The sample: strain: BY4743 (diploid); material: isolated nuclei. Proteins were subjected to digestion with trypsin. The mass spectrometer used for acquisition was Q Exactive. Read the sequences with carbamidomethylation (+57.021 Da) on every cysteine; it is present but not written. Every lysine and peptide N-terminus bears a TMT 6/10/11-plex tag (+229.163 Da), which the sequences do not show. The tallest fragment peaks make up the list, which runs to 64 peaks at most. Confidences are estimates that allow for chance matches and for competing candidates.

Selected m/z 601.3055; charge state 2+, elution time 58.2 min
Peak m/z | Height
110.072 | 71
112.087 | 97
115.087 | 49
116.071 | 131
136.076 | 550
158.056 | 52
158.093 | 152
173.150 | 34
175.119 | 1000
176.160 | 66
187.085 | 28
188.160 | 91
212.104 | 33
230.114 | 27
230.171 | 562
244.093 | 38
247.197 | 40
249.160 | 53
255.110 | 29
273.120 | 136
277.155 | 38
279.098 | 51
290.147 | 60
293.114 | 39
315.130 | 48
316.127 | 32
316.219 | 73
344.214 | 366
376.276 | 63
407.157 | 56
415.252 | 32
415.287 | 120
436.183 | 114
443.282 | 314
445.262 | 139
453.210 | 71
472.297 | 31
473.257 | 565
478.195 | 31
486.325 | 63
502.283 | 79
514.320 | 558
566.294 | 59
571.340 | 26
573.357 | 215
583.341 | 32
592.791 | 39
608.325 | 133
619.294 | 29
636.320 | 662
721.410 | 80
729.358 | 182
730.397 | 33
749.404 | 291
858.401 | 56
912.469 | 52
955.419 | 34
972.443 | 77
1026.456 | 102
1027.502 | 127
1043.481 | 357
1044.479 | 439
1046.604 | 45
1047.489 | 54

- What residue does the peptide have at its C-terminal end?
  It is arginine (R).

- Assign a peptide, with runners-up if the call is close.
  NEYIYDR - firm, 99%

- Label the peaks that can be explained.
  175.119 y1, 636.320 b3, 473.257 b2, 230.171 tag ion, 136.076 Y immonium, 344.214 b1, 749.404 b4, 729.358 y5, 158.093 y1-NH3, 445.262 a2, 273.120 y2-NH3, 608.325 a3, 1027.502 b6, 436.183 y3-NH3, 112.087 R-NH3 immonium, 721.410 a4, 316.219 a1, 453.210 y3, 290.147 y2, 566.294 y4, 858.401 y6, 249.160 internal-YI-CO, 912.469 b5, 279.098 internal-YD, 592.791 precursor-NH3++, 293.114 internal-EY, 277.155 internal-YI, 619.294 b3-NH3

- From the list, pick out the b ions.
  b1, b2, b3, b4, b5 and b6.

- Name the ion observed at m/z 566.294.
  Identity of m/z 566.294: y4 - the last 4 residues (IYDR), charge 1+.

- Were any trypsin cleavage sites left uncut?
  None.